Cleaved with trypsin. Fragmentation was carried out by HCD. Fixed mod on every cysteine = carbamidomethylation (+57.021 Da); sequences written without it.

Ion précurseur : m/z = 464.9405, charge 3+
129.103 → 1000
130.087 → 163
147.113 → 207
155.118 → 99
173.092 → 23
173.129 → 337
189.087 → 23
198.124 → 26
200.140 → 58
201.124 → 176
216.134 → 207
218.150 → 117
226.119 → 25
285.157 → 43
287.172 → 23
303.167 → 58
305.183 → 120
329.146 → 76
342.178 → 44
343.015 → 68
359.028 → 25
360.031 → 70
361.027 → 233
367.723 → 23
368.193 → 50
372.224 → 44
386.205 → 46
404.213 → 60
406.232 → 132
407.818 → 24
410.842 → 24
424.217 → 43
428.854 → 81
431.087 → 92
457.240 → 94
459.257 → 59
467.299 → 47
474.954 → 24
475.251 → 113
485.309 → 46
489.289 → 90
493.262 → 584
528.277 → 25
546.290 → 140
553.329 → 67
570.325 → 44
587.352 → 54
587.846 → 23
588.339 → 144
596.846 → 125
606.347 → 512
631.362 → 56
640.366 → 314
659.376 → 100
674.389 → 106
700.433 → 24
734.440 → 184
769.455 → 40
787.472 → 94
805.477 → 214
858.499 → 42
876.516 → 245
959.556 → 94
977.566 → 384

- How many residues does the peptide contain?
  A total of 14 residues.

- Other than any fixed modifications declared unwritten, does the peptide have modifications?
  None.

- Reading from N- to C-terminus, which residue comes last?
  K = lysine.

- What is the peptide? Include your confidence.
  ISSKTAAKLSTSAK (confidence 0.99)

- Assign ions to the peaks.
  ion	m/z
y1-H2O	129.103
y1-NH3	130.087
y1	147.113
internal TA	173.092
a2	173.129
internal ST	189.087
internal SK-H2O	198.124
y2-H2O	200.140
b2	201.124
internal SK	216.134
y2	218.150
internal SSK-H2O	285.157
y3-H2O	287.172
internal SSK	303.167
y3	305.183
y7(2+)	367.723
internal KTAA	372.224
internal SSKT	404.213
y4	406.232
y5-H2O	475.251
y10(2+)	489.289
y5	493.262
y11(2+)	553.329
b6-H2O	570.325
y12-H2O(2+)	587.846
b6	588.339
y12(2+)	596.846
y6	606.347
y13-H2O(2+)	631.362
y13(2+)	640.366
b7	659.376
y7	734.440
b8-H2O	769.455
b8	787.472
y8	805.477
y9-H2O	858.499
y9	876.516
y10-H2O	959.556
y10	977.566

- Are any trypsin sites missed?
  Cleavage was missed after K4 and K8, for a total of 2.